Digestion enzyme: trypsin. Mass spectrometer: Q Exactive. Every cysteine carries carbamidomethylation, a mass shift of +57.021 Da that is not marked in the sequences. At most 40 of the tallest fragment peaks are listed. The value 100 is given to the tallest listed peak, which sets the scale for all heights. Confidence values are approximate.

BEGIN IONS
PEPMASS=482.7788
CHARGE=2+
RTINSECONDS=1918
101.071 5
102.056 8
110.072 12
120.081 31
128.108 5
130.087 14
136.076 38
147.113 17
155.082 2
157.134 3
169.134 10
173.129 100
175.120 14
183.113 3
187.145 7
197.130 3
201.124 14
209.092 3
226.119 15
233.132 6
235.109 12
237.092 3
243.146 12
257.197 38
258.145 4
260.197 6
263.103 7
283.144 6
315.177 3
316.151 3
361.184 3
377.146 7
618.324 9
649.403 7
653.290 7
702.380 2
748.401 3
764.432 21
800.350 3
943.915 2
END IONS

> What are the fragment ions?
immonium F 120.08; y1-NH3 130.09; y1 147.11; a2 173.13; b2-H2O 183.11; b2 201.12; DF-CO internal 235.11; NK internal 243.15; y2 260.20; DF internal 263.10; b3 316.15; DFN internal 377.15; y5 649.40; y6 764.43

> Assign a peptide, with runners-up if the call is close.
{"SLDFNKIK": "95%"}